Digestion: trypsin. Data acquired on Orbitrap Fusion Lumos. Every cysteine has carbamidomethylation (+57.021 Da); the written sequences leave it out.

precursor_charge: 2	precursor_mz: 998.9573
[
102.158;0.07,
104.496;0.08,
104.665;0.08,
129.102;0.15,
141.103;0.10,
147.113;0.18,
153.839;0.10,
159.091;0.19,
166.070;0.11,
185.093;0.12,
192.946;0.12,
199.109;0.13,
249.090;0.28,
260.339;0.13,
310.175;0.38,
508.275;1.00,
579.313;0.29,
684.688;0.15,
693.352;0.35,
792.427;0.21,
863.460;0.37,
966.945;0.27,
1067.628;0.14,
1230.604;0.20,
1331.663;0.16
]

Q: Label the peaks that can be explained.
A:
147.11 y1
310.18 y2
508.28 y4
579.31 y5
693.35 y6
792.43 y7
863.46 y8
1230.60 y11
1331.66 y12
249.09 b2
129.10 y1-H2O
185.09 b2-CH4SO
199.11 internal-PT
159.09 imm W

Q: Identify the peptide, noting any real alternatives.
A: M[Oxidation]TSGSWTETHAVNAPTYK
Probability: 99%
Other possibilities: none

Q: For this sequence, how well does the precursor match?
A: The calculated m/z equals 998.9571; accordingly, the error equals +0.2 ppm.

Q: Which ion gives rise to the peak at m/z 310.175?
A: The ion y2 accounts for m/z 310.175: the last 2 residues (YK), charge 1+.

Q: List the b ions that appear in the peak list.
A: b2.

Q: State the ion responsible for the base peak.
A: Identity of m/z 508.275: y4 - the last 4 residues (PTYK), charge 1+.